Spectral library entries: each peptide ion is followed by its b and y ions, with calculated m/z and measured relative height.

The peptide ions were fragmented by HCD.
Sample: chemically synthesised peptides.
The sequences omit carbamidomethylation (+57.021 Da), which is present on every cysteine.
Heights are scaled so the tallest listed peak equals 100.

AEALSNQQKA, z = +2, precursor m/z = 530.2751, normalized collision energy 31
201.087  100 "b2"
218.150  12 "y2"
272.124  60 "b3"
338.175  2 "y6 2+"
346.208  8 "y3"
385.208  3 "b4"
394.717  3 "y7 2+"
474.267  4 "y4"
586.283  3 "b6"
588.310  13 "y5"
675.342  69 "y6"
714.342  1 "b7"
788.426  30 "y7"
859.463  55 "y8"
970.495  3 "b9"
988.506  2 "y9"

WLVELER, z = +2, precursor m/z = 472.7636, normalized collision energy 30
175.119  8 "y1"
300.171  15 "b2"
304.162  3 "y2"
323.182  1 "y5 2+"
399.239  1 "b3"
417.246  12 "y3"
528.282  5 "b4"
546.288  26 "y4"
645.357  100 "y5"
758.441  41 "y6"

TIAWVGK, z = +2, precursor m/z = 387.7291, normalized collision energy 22
147.113  5 "y1"
204.134  6 "y2"
215.139  24 "b2"
286.176  3 "b3"
303.203  6 "y3"
337.205  3 "y6 2+"
489.282  8 "y4"
560.319  100 "y5"
673.403  3 "y6"

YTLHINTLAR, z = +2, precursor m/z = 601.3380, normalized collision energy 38
175.119  23 "y1"
246.156  5 "y2"
265.118  14 "b2"
359.240  4 "y3"
378.202  1 "b3"
412.741  60 "y7 2+"
422.222  1 "b7 2+"
460.288  10 "y4"
469.283  7 "y8 2+"
515.261  9 "b4"
519.806  4 "y9 2+"
574.331  76 "y5"
628.345  3 "b5"
687.415  100 "y6"
742.388  1 "b6"
824.474  52 "y7"
843.436  1 "b7"
937.558  19 "y8"
956.520  1 "b8"
1038.605  4 "y9"

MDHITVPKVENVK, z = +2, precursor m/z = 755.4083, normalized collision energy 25
147.113  12 "y1"
360.224  7 "y3"
384.134  69 "b3"
489.267  10 "y4"
497.218  51 "b4"
598.265  21 "b5"
632.375  87 "y11 2+"
632.821  7 "b11 2+"
682.356  19 "b12 2+"
689.888  15 "y12 2+"
697.334  39 "b6"
813.483  100 "y7"
912.551  22 "y8"
1013.599  90 "y9"
1126.683  22 "y10"
1150.593  8 "b10"
1363.704  5 "b12"

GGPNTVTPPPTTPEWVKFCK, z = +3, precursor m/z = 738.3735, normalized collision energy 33
147.113  31 "y1"
212.103  47 "b3"
307.143  20 "y2"
326.146  7 "b4"
427.194  9 "b5"
454.212  30 "y3"
526.262  5 "b6"
547.279  25 "y8 2+"
582.307  30 "y4"
627.310  9 "b7"
681.375  7 "y5"
696.853  21 "y11 2+"
745.379  94 "y12 2+"
793.905  100 "y13 2+"
844.429  17 "y14 2+"
867.455  18 "y6"
1093.550  48 "y8"
1194.598  7 "y9"
1295.645  7 "y10"
1392.698  24 "y11"
1489.751  23 "y12"

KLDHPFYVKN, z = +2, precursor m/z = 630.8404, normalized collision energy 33
133.061  37 "y1"
242.186  7 "b2"
261.156  98 "y2"
357.213  32 "b3"
360.224  17 "y3"
369.700  10 "b6 2+"
451.232  36 "b7 2+"
452.737  4 "y7 2+"
494.272  78 "b4"
500.766  15 "b8 2+"
510.251  6 "y8 2+"
523.287  10 "y4"
564.814  21 "b9 2+"
566.793  4 "y9 2+"
591.325  7 "b5"
670.356  9 "y5"
738.393  17 "b6"
767.409  31 "y6"
901.457  52 "b7"
904.468  11 "y7"
1000.525  100 "b8"
1019.495  12 "y8"
1128.620  7 "b9"
1132.579  6 "y9"

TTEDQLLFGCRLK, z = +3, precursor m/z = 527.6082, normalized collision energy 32
147.113  14 "y1"
203.103  42 "b2"
260.197  4 "y2"
317.179  4 "y5 2+"
390.713  21 "y6 2+"
416.298  4 "y3"
447.255  12 "y7 2+"
503.797  10 "y8 2+"
567.826  21 "y9 2+"
575.231  5 "b5"
576.329  8 "y4"
625.340  43 "y10 2+"
633.350  54 "y5"
688.315  8 "b6"
689.861  100 "y11 2+"
740.385  48 "y12 2+"
780.419  73 "y6"
893.503  34 "y7"
1006.587  9 "y8"